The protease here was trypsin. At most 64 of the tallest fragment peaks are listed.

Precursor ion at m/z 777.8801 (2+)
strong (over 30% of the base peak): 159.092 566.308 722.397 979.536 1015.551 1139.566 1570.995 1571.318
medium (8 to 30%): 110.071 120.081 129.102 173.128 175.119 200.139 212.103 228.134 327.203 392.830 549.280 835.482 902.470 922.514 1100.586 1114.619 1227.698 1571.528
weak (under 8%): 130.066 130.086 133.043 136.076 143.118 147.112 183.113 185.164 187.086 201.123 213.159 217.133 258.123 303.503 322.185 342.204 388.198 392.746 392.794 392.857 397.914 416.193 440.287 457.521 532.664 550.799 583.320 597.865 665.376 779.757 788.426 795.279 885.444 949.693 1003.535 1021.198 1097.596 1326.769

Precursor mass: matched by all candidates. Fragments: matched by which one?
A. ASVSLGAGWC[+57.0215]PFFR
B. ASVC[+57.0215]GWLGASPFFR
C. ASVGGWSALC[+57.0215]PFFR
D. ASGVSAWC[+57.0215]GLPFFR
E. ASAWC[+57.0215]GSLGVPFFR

Chosen: E (ASAWC[+57.0215]GSLGVPFFR).

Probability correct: 99%
Marked peaks:
| m/z | ion |
|---|---|
| 1139.566 | y10 |
| 566.308 | y4 |
| 979.536 | y9 |
| 159.092 | immonium W |
| 722.397 | y6 |
| 549.280 | y4-NH3 |
| 175.119 | y1 |
| 835.482 | y7 |
| 120.081 | immonium F |
| 212.103 | b3-H2O |
| 922.514 | y8 |
| 173.128 | internal SL-CO |
| 388.198 | a4 |
| 201.123 | internal SL |
| 258.123 | internal AW |
| 665.376 | y5 |
| 183.113 | internal SL-H2O |
| 133.043 | immonium C(cam) |
| 322.185 | y2 |
| 416.193 | b4 |